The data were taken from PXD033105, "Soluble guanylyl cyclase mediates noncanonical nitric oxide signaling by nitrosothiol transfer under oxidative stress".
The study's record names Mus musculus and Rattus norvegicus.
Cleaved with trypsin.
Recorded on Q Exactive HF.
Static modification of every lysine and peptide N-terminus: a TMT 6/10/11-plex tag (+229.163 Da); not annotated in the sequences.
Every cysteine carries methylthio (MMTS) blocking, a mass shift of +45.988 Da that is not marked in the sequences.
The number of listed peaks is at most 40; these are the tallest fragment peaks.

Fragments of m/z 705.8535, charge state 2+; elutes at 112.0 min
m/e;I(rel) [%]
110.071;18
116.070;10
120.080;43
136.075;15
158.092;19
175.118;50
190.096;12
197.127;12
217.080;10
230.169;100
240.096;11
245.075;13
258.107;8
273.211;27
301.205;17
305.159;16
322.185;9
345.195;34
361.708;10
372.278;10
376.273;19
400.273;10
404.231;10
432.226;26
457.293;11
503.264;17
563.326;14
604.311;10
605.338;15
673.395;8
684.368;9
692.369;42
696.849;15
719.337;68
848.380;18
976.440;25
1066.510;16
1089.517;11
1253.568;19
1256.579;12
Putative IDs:
* DSATDEQLFR	99%
Modified residues: only the fixed ones; Molecular formula: C57[13C]4H96N15[15N]O22; Intensity explained: 71%; Measured neutral mass: 1409.692 Da
Peak identities: imm(F) 120.080; y1-NH3+ 158.092; y1+ 175.118; internal TD 217.080; cleaved tag 230.169; internal EQ-H2O 240.096; internal DE 245.075; internal EQ 258.107; y2-NH3+ 305.159; y2+ 322.185; b1+ 345.195; a2+ 404.231; b2+ 432.226; b3+ 503.264; y4+ 563.326; b4+ 604.311; y5+ 692.369; prec-H2O++ 696.849; b5+ 719.337; b6+ 848.380; b7+ 976.440; y9+ 1066.510; b8+ 1089.517